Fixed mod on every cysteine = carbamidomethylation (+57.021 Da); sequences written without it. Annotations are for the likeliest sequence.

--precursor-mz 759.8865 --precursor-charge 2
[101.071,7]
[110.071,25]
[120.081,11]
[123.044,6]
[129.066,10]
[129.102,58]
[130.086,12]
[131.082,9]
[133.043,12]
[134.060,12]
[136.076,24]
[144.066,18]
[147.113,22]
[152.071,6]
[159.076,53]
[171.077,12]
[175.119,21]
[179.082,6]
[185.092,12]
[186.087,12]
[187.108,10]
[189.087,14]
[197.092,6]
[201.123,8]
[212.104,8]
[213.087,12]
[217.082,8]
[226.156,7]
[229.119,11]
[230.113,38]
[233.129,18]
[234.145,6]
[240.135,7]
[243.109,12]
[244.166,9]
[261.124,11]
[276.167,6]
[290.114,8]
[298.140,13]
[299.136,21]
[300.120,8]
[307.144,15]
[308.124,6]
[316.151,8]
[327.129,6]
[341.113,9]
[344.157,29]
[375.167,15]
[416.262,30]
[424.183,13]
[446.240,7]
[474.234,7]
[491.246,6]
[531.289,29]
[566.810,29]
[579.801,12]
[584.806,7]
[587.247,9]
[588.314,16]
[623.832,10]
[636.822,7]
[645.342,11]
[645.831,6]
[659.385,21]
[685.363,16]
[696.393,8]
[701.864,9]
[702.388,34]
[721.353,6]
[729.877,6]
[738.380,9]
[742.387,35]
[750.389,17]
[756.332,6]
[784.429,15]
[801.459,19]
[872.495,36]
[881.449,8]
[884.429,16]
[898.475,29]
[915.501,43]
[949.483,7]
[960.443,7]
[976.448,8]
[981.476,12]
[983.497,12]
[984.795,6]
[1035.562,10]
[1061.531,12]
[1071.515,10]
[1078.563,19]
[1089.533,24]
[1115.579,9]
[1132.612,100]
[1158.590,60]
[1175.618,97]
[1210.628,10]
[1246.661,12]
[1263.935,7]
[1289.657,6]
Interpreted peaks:
101.07,Imm-Q
136.08,Imm-Y
144.07,b1
175.12,y1
243.11,int GAN
375.17,int NPY
416.26,y3
474.23,int PYNV
531.29,y4
566.81,y9^2
623.83,y10^2
659.39,y5
750.39,precursor-18^2
872.50,y7
1035.56,y8
1115.58,y9-17
1132.61,y9
1246.66,y10
Peptide matches: {"[Acetyl]-TGANPYNVKDQLR selected as M+1": "90%"}
Bonds covered: 9 of 12 | Precursor neutral mass: 1517.758 Da (M+1 peak) | Order not shown by the fragments: G2-A3, N7-V8, Q11-L12

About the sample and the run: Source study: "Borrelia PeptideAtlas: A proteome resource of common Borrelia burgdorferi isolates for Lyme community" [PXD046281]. Sample: Borreliella burgdorferi. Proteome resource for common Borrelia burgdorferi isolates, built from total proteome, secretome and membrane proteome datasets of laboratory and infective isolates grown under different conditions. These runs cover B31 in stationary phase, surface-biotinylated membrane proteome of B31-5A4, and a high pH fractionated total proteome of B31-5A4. Sample conditions: run type: fraction series; strain: B31-5A4; extract: total proteome, high pH reversed-phase fractionation; fraction: fraction 14.